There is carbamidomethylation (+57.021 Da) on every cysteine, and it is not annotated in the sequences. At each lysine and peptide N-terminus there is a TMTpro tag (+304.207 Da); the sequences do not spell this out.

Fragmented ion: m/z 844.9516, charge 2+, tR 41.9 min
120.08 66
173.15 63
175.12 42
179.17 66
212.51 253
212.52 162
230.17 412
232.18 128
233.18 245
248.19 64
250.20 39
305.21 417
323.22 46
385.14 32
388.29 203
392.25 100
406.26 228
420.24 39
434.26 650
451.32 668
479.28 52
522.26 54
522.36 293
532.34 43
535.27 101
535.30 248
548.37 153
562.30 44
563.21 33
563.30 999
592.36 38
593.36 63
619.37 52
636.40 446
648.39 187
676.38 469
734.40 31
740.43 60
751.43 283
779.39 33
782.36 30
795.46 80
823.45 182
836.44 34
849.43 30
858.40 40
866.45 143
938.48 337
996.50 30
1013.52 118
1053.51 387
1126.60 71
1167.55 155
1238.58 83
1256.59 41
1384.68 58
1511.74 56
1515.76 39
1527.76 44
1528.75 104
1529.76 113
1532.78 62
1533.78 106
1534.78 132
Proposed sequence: EEIFDDNAK
Conf.: 0.99
Modifications: only the fixed ones; Elemental formula: C62[13C]14H119N13[15N]4O25; Monoisotopic mass: 1687.8914 Da; Precursor error: -1.6 ppm; Backbone bonds with an ion: 8 of 8; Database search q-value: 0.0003; Source protein: Segment polarity protein dishevelled homolog DVL-1 (Dvl1, Q9WVB9); Location: 61-69; Species: Rattus norvegicus; Measured neutral mass: 1687.889 Da
Peak assignments:
120.08 66 immonium F
173.15 63 n/a
175.12 42 n/a
179.17 66 n/a
212.51 253 n/a
212.52 162 n/a
230.17 412 n/a
232.18 128 n/a
233.18 245 n/a
248.19 64 n/a
250.20 39 n/a
305.21 417 whole tag
323.22 46 n/a
385.14 32 n/a
388.29 203 n/a
392.25 100 n/a
406.26 228 a1
420.24 39 n/a
434.26 650 b1
451.32 668 y1
479.28 52 n/a
522.26 54 n/a
522.36 293 y2
532.34 43 n/a
535.27 101 n/a
535.30 248 a2
548.37 153 n/a
562.30 44 n/a
563.21 33 n/a
563.30 999 b2
592.36 38 n/a
593.36 63 n/a
619.37 52 y3-NH3
636.40 446 y3
648.39 187 a3
676.38 469 b3
734.40 31 y4-NH3
740.43 60 n/a
751.43 283 y4
779.39 33 n/a
782.36 30 n/a
795.46 80 a4
823.45 182 b4
836.44 34 precursor-NH3^2
849.43 30 y5-NH3
858.40 40 n/a
866.45 143 y5
938.48 337 b5
996.50 30 y6-NH3
1013.52 118 y6
1053.51 387 b6
1126.60 71 y7
1167.55 155 b7
1238.58 83 b8
1256.59 41 n/a
1384.68 58 n/a
1511.74 56 n/a
1515.76 39 n/a
1527.76 44 n/a
1528.75 104 n/a
1529.76 113 n/a
1532.78 62 n/a
1533.78 106 n/a
1534.78 132 n/a

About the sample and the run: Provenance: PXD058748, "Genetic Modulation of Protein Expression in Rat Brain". The material is from Rattus norvegicus. Sample details: material: whole brain. Protease: trypsin. Which instrument and fragmentation? Orbitrap Fusion and HCD.